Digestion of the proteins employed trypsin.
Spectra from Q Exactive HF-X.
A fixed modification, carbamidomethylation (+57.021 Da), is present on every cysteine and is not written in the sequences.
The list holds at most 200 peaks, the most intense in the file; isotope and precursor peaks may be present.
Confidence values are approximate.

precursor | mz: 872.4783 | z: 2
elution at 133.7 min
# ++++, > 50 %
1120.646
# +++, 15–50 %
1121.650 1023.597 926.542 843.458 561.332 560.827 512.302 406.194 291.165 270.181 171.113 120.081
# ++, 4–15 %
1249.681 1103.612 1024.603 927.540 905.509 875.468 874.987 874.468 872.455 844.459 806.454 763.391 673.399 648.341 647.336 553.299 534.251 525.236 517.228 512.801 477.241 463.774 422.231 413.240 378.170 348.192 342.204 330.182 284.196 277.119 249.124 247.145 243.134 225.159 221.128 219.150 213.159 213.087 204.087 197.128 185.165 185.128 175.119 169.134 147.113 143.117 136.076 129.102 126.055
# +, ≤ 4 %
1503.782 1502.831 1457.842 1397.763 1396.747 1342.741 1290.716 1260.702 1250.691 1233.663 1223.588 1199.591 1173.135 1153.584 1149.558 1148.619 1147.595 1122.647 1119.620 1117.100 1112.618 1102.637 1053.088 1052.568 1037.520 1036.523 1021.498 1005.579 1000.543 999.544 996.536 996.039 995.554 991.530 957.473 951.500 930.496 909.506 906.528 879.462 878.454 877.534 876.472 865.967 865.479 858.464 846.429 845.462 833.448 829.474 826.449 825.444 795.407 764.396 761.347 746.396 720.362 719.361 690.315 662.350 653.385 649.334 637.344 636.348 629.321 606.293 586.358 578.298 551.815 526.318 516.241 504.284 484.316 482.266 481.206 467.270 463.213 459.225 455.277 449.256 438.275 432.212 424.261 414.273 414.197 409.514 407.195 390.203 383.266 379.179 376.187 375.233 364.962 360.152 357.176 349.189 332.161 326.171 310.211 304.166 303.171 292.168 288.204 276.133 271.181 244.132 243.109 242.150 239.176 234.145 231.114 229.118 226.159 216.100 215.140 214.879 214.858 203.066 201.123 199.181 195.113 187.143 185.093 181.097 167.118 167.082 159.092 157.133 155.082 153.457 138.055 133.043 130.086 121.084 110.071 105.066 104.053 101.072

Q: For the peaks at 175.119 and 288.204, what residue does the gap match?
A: A residue mass of 113.084, that of leucine or isoleucine (L/I), matches the observed gap of 113.085.

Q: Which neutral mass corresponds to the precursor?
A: Neutral mass: 1742.942 Da; formula: (m/z − 1.00728) × 2.

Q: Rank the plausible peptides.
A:
  VFTFEPPPGVSANLLR [near certain]

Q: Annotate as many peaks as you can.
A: 175.12 y1+, 288.20 y2+, 673.40 y6+, 926.54 y9+, 463.77 y9++, 1023.60 y10+, 512.30 y10++, 1120.65 y11+, 560.83 y11++, 1249.68 y12+, 1396.75 y13+, 247.15 b2+, 348.19 b3+, 1005.58 y10-H2O+, 1102.64 y11-H2O+, 1103.61 y11-NH3+, 330.18 b3-H2O+, 606.29 b5-H2O+, 219.15 a2+, 155.08 internal PG, 167.12 internal PP-CO, 195.11 internal PP, 221.13 internal FT-CO, 231.11 internal FT-H2O, 249.12 internal FT, 277.12 internal FE, 292.17 internal PPP, 349.19 internal PPPG, 525.24 internal FTFE, 120.08 Imm-F, 121.08 Imm-F iso1, 512.80 y10++ iso1, 561.33 y11++ iso1, 927.54 y9+ iso1, 1024.60 y10+ iso1, 1121.65 y11+ iso1, 1122.65 y11+ iso2, 1250.69 y12+ iso1